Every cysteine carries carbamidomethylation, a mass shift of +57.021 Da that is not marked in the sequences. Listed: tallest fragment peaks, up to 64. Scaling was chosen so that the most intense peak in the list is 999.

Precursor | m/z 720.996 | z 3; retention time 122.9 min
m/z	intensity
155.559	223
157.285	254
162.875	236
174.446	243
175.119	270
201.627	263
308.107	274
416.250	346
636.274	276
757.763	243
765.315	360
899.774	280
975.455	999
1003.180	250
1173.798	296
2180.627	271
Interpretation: FCPAGVYEYVPLETGDGMR
Estimated probability: 90%
Not ruled out: nothing close
Molecular formula: C96H141N23O30S2
Calculated mass: 2159.9656 Da
Matched intensity: 43%
Bond coverage: 5 of 18
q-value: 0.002
Protein match: Electron transfer flavoprotein-ubiquinone oxidoreductase (ETFDH, A0A671VQ53)
Species: Sparus aurata
Measured neutral mass: 2159.966 Da
Interpreted peaks: 175.119 y1; 636.274 y6; 765.315 y7; 975.455 y9; 308.107 b2

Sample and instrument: Sampled organism(s): Sparus aurata. Proteolysis was carried out with trypsin. The instrument in this experiment was Q Exactive.